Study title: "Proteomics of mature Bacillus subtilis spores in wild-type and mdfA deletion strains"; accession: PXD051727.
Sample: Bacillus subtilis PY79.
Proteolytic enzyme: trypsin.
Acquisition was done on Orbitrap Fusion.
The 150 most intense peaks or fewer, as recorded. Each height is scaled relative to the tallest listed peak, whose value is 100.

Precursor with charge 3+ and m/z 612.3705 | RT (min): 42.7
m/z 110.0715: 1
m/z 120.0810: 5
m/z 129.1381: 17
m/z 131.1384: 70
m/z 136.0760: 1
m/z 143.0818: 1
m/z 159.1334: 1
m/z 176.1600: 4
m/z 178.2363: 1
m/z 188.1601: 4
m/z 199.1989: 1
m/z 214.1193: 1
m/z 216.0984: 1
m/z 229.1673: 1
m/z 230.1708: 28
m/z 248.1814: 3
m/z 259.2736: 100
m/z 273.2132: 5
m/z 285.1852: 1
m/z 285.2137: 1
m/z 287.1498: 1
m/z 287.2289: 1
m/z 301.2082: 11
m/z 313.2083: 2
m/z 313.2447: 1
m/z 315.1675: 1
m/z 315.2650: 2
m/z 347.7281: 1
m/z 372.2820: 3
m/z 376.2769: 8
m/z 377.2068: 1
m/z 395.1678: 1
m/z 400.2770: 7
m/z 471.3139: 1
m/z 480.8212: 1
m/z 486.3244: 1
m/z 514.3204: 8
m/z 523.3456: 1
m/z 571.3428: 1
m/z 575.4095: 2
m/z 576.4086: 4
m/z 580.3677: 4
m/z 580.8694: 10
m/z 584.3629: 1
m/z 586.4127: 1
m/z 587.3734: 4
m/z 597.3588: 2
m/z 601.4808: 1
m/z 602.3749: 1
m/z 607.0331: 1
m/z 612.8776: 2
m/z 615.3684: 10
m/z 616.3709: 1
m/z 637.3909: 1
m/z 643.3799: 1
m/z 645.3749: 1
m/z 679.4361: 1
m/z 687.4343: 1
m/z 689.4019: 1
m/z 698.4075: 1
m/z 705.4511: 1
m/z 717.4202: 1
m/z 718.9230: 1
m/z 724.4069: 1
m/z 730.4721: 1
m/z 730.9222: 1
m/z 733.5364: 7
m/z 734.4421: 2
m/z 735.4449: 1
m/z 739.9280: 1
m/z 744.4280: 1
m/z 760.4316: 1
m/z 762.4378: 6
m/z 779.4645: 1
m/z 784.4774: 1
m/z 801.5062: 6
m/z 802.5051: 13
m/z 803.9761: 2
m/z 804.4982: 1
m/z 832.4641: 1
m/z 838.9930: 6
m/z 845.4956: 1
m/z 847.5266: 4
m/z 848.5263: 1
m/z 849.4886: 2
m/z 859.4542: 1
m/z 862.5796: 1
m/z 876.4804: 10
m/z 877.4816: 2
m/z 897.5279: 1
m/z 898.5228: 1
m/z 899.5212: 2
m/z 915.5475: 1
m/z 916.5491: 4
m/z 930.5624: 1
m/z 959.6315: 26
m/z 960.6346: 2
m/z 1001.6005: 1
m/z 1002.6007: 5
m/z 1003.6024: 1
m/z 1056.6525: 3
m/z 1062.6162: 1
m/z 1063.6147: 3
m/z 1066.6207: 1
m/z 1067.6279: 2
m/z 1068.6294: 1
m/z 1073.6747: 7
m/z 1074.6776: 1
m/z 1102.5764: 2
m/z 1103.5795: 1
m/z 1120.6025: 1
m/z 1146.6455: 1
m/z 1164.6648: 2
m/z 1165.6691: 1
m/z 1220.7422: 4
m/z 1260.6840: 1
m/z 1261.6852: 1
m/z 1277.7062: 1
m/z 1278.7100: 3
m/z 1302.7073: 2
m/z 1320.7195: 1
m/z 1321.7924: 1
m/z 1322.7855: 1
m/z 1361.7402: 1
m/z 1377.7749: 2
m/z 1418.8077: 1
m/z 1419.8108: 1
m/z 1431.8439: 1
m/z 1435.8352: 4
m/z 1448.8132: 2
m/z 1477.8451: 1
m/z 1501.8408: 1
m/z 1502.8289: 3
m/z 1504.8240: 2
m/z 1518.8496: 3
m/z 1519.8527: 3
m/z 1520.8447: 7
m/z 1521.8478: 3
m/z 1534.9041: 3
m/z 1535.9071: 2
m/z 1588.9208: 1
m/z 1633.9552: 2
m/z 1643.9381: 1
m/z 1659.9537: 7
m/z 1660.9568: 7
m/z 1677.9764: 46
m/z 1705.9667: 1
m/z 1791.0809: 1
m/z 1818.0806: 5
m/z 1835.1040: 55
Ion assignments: [(376.2769, "y1"), (733.5364, "y2"), (862.5796, "y3"), (959.6315, "y4"), (1073.6747, "y5"), (1220.7422, "y6"), (1321.7924, "y7"), (1435.8352, "y8"), (1534.9041, "y9"), (301.2082, "b1"), (400.2770, "b2"), (514.3204, "b3"), (615.3684, "b4"), (762.4378, "b5"), (876.4804, "b6"), (1102.5764, "b8"), (471.3139, "y4-H2O^2+"), (1056.6525, "y5-NH3"), (1418.8077, "y8-NH3"), (597.3588, "b4-H2O"), (744.4280, "b5-H2O"), (859.4542, "b6-NH3"), (273.2132, "a1"), (372.2820, "a2"), (486.3244, "a3"), (587.3734, "a4"), (734.4421, "a5"), (1835.1040, "prec"), (315.1675, "int VNT"), (584.3629, "int PEK[TMT6plex]"), (698.4075, "int NPEK[TMT6plex]"), (120.0810, "imm(F)"), (230.1708, "tag ion"), (129.1381, "tag reporter"), (131.1384, "tag reporter"), (616.3709, "b4 13C"), (735.4449, "a5 13C"), (877.4816, "b6 13C"), (960.6346, "y4 13C"), (1074.6776, "y5 13C"), (1103.5795, "b8 13C"), (1322.7855, "y7 13C"), (1419.8108, "y8-NH3 13C"), (1535.9071, "y9 13C")]
Proposed peptide: [TMT6plex]-AVNTFNPEK[TMT6plex]K[TMT6plex]
Posterior probability: 0.99
Modifications: a TMT 6/10/11-plex tag on the N-terminus, a TMT 6/10/11-plex tag on K9 and a TMT 6/10/11-plex tag on K10; Mass error: -1.3 ppm; Cleavages seen: 9 of 9; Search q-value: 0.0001; Source protein: RNA polymerase sigma-E factor (sigE, P06222); Protein positions: 98-107